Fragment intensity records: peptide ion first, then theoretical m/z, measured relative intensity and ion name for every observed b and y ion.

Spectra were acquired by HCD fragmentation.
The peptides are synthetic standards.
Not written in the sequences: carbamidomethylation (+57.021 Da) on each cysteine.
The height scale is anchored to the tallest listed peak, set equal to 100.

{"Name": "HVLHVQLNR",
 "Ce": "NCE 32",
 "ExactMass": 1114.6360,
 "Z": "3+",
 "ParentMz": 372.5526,
 "peak_mz": [175.119, 237.135, 244.142, 289.162, 293.677, 350.219, 357.706, 383.720, 402.246, 440.262, 487.278, 489.796, 530.305, 586.346, 629.373, 766.432],
 "relInt": [100, 24, 19, 10, 10, 34, 18, 24, 37, 19, 25, 12, 39, 8, 25, 2],
 "ion": ["y1", "b2", "b4 2+", "y2", "b5 2+", "b3", "b6 2+", "y6 2+", "y3", "y7 2+", "b4", "y8 2+", "y4", "b5", "y5", "y6"]}

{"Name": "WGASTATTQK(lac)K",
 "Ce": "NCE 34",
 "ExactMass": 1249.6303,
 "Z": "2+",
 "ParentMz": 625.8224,
 "peak_mz": [147.113, 244.108, 315.145, 347.229, 402.177, 425.237, 475.287, 576.335, 677.383, 748.420, 849.468, 936.500, 1007.537, 1064.558],
 "relInt": [25, 84, 40, 59, 3, 2, 20, 42, 71, 73, 54, 79, 46, 100],
 "ion": ["y1", "b2", "b3", "y2", "b4", "y7 2+", "y3", "y4", "y5", "y6", "y7", "y8", "y9", "y10"]}

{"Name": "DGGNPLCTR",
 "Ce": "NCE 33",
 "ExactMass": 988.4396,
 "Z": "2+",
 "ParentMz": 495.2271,
 "peak_mz": [173.056, 175.119, 230.077, 276.167, 323.671, 344.120, 380.692, 436.197, 549.281, 646.334, 760.377, 817.398],
 "relInt": [18, 21, 13, 5, 26, 6, 1, 22, 14, 100, 7, 2],
 "ion": ["b2", "y1", "b3", "y2", "y5 2+", "b4", "y6 2+", "y3", "y4", "y5", "y6", "y7"]}